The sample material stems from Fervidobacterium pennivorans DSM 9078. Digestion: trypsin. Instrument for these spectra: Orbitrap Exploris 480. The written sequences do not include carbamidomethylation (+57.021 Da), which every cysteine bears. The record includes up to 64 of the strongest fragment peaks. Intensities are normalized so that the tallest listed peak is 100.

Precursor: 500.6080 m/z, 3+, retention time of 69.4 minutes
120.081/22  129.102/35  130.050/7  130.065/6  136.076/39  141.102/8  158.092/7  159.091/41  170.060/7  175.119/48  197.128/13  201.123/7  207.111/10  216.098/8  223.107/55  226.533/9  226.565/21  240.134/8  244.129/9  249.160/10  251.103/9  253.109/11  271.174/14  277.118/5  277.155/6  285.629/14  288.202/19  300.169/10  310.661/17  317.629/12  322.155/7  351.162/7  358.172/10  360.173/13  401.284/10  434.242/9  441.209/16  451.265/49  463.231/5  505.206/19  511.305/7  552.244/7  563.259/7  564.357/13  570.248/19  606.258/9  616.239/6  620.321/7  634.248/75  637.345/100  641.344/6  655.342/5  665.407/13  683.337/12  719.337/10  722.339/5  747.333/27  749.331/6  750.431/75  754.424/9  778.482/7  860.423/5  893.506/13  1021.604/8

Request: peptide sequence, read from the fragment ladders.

The precursor at m/z 500.6080 with charge 3+ has a neutral mass of 1498.802 Da.

Series: y; read from: C-terminus; start: water plus a proton (19.018):
y1 175.119: +156.101 = R
y2 288.202: +113.083 = L/I
y3 401.284: +113.082 = L/I
y4 564.357: +163.073 = Y
y5 665.407: +101.050 = T
y6 778.482: +113.075 = L/I
y7 893.506: +115.024 = D
y8 1021.604: +128.098 = K
Remaining mass between the last y ion and MH+: 478.21 = an unassigned stretch

b series, read from the N-terminus, beginning at a proton (1.007):
b2 251.103: +250.096 = a gap consistent with S + Y
b ion 722.339: +471.236 = an unassigned stretch

b 251.103 plus y 1021.604 differs from the neutral mass plus two protons by 228.11 = a gap consistent with D + L/I, or E + V, or M + P

Sequence with mass gaps: (250.096 Da)(228.11 Da)KDLTYLLR. I and L are not distinguished.

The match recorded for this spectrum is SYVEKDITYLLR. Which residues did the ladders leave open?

250.096: SY, 250.095 by calculation
228.11: VE, 228.111 by calculation
Calculated mass 1498.803 Da; observed 1498.802 Da.

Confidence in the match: 99%
Annotated peaks:
  223.107 a2
  175.119 y1
  136.076 imm(Y)
  288.202 y2
  271.174 y2-NH3
  665.407 y5
  893.506 y7
  564.357 y4
  401.284 y3
  251.103 b2
  1021.604 y8
  778.482 y6
  511.305 y8++
  158.092 y1-NH3
  722.339 b6